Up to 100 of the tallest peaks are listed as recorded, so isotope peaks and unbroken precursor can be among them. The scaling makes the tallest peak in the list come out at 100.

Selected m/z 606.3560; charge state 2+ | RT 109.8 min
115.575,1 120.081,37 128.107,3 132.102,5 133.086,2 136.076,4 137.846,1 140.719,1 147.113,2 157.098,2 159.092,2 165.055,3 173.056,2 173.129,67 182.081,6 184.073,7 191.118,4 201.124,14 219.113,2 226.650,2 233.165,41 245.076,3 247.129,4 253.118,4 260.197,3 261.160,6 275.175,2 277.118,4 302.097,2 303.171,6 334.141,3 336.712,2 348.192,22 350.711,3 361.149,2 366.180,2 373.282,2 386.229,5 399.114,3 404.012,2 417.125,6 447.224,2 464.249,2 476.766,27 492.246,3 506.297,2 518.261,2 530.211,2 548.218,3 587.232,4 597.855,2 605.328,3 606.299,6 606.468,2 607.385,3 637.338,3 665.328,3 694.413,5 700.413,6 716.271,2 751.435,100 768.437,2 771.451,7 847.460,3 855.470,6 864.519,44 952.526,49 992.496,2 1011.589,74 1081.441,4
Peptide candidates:
1) SIFIGSSFILK 99%
PTMs: none
Elemental formula: C59H94N12O15
Theoretical neutral mass: 1210.6962 Da
Backbone bonds with an ion: 7 of 10
Species: Homo sapiens
Neutral mass: 1210.697 Da
Order not fixed by the main ion series: S1-I2, S6-F8
Peaks accounted for: 751.44 (y7), 1011.59 (y9), 173.13 (a2), 864.52 (y8), 233.17 (internal IF-CO), 120.08 (imm F), 348.19 (b3), 201.12 (b2), 261.16 (internal IF), 694.41 (y6), 260.20 (y2), 506.30 (y9++), 373.28 (y3), 147.11 (y1)

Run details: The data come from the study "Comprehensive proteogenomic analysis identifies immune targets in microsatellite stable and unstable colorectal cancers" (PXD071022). Biological source: Homo sapiens. Sample details: material: primary tumor tissue (colon); clinical group: colorectal adenocarcinoma; extract: HLA class I peptides (W6/32 immunoprecipitation). Undigested sample; no protease applied. These spectra were measured on Orbitrap Ascend.